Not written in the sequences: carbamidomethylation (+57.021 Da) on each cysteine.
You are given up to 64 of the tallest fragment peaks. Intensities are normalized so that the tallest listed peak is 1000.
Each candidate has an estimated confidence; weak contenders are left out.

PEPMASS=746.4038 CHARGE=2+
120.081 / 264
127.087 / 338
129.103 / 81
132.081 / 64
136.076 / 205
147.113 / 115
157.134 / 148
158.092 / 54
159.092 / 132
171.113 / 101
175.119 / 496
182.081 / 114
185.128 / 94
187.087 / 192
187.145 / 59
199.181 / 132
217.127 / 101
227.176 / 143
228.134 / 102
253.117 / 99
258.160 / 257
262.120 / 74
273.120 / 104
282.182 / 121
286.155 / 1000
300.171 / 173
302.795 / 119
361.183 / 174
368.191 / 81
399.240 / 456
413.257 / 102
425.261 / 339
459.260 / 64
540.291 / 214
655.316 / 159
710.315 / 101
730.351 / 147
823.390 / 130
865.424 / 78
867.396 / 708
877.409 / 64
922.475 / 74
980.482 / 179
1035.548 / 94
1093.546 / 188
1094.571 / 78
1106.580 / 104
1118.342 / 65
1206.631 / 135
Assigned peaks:
175.119,y_1
425.261,y_3
540.291,y_4
655.316,y_5
867.396,y_7
980.482,y_8
286.155,b_2
399.240,b_3
158.092,y_1-NH3
258.160,a_2
199.181,int LI-CO
227.176,int LI
300.171,int WL
413.257,int WLI
159.092,imm W
Proposed peptide: VWLIIPDDDLHR (high)
Modifications: none
Chemical formula: C69H106N18O19
Precursor mass error: +3.3 ppm
Bond coverage: 8 of 11
Species: Proteus mirabilis
Neutral mass: 1490.793 Da

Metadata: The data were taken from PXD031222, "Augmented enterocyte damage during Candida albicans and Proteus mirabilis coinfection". Species listed for the study: Candida albicans and Proteus mirabilis HI4320. The sample: strain: HI4320; medium: KBM cell culture medium; treatment: none (unconditioned medium); time: 5 h. enzyme=trypsin. Measured on Q Exactive HF.